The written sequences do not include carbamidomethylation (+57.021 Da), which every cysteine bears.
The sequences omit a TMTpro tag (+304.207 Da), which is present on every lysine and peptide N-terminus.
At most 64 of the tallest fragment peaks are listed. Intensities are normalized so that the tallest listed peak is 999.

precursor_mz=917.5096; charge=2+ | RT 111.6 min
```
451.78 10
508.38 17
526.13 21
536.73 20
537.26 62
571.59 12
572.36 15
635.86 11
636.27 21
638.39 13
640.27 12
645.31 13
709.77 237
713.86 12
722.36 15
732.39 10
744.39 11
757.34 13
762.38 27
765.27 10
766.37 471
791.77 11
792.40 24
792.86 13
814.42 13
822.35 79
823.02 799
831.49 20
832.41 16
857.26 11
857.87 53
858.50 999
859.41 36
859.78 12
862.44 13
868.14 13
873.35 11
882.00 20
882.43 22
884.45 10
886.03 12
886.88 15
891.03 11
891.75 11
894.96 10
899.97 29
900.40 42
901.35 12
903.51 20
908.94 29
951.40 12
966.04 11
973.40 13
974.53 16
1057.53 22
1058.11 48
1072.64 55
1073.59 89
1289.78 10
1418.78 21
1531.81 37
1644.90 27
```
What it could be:
1. GIDAAVAAVSEELLAT, probability 90%
Calculated mass: 1833.0056 Da
Protein: Chaperonin GroEL (groEL, A0A291QDT9)
Location: 118-133
Protein's organism: Streptomyces formicae
Stretches of unproven order: G1-V6, A7-V9, S10-T16
Assignments: y7 762.38, b6 831.49, b9 1072.64

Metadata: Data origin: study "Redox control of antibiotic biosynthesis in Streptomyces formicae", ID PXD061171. This sample is of Streptomyces formicae origin. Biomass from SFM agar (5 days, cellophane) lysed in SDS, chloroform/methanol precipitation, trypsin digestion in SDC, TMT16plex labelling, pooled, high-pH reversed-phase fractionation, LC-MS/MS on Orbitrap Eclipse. Experimental condition: material: whole-cell biomass; medium: SFM agar; time: 5 days growth. Protease used: trypsin. Run on Orbitrap Eclipse, fragmented with CID. Low-resolution MS/MS; allow 0.5 m/z on fragment masses.